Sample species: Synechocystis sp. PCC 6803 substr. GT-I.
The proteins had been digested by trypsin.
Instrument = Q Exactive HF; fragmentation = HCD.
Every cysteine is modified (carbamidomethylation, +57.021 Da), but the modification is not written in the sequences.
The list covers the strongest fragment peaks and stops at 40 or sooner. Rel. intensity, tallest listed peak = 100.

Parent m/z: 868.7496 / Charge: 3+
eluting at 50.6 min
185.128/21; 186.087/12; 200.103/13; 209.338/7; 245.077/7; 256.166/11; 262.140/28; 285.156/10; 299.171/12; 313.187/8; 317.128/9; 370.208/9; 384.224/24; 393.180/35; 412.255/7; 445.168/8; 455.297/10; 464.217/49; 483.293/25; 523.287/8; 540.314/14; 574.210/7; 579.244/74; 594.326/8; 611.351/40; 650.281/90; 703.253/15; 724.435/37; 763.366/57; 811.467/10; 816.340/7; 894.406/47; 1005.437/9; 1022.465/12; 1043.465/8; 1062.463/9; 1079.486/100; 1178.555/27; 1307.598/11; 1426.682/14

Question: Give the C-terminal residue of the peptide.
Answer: K, that is, lysine.

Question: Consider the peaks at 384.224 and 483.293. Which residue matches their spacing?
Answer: The gap amounts to 99.069; the matching residue is valine (V) at residue mass 99.068.

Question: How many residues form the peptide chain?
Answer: Residues: 26.

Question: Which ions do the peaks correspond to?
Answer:
- 262.140: y2 +DK
- 393.180: y3 +M
- 464.217: y4 +A
- 579.244: y5 +N[Deamidated]
- 650.281: y6 +A
- 763.366: y7 +I
- 894.406: y8 +M
- 1022.465: y9 +Q
- 1079.486: y10 +G
- 1178.555: y11 +V
- 1307.598: y12 +E
- 185.128: b2 +AI
- 256.166: b3 +A
- 384.224: b4 +Q
- 483.293: b5 +V
- 540.314: b6 +G
- 611.351: b7 +A
- 724.435: b8 +I
- 811.467: b9 +S
- 1426.682: b15
- 317.128: y6-NH3^2+
- 1005.437: y9-NH3
- 1062.463: y10-NH3
- 523.287: b6-NH3
- 594.326: b7-NH3
- 455.297: a5
- 186.087: int(GQ)
- 200.103: int(AQ)
- 245.077: int(DE)
- 285.156: int(QVG)
- 299.171: int(AQV)
- 313.187: int(IAQ)
- 412.255: int(IAQV)

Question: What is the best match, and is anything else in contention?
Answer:
1. AIAQVGAISAGNDEEVGQMIAN[Deamidated]AMDK: near certain

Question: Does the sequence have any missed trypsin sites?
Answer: There are none.

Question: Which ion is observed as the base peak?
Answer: The peak at m/z 1079.486 is assigned to y10, which represents the last 10 residues (GQMIANAMDK), charge 1+.

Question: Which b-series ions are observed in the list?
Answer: b2, b3, b4, b5, b6, b7, b8, b9 and b15.